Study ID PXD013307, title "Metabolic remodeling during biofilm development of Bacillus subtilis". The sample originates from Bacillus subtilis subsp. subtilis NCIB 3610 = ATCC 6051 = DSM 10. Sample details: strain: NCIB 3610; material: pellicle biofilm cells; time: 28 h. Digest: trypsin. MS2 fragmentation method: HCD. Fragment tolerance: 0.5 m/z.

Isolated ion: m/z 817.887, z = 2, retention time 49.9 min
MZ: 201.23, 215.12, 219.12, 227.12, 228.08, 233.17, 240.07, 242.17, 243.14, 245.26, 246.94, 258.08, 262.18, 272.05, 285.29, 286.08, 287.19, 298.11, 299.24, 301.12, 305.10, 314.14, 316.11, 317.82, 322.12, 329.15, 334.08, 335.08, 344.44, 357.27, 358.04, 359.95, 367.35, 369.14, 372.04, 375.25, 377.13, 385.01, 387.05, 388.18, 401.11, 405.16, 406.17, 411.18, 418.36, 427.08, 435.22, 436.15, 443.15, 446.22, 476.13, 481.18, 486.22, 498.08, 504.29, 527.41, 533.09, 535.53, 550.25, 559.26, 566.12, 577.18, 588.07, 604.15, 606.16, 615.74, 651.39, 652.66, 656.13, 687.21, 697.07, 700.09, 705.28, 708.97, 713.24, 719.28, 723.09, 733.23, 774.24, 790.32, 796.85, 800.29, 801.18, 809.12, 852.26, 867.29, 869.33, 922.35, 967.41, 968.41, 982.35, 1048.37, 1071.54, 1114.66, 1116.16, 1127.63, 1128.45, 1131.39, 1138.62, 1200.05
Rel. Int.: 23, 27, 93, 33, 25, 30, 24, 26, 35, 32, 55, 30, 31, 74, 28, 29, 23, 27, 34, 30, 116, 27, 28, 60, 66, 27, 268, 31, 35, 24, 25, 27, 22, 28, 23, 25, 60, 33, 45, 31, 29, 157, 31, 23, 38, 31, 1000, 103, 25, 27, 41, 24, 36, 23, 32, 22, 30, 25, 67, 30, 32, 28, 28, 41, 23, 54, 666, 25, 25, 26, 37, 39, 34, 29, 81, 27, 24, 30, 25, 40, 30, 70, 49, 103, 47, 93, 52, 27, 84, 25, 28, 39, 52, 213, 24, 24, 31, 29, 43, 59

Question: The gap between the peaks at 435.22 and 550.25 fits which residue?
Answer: The residue mass of aspartate (D) is 115.03, which matches the gap of 115.03.

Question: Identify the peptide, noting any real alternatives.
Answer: SMDAVFDRYDIFR - confident, 99%

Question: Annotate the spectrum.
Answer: 322.12: y2 | 435.22: y3 | 550.25: y4 | 713.24: y5 | 869.33: y6 | 219.12: b2 | 334.08: b3 | 405.16: b4 | 504.29: b5 | 922.35: b8 | 305.10: y2-17 | 967.41: y7-17 | 1114.66: y8-17 | 316.11: b3-18 | 387.05: b4-18 | 486.22: b5-18 | 377.13: a4 | 476.13: a5 | 651.39: y10^2+ or b6 | 809.12: precursor-18^2+ | 406.17: b4 13C | 436.15: y3 13C | 968.41: y7-17 13C

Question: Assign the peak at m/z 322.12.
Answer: mz=322.12; ion=y2; description=the last 2 residues (FR), charge 1+

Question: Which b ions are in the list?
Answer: b2, b3, b4, b5 and b8.

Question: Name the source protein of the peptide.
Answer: Plipastatin synthase subunit C (ppsC, P39847), residues 53 to 65.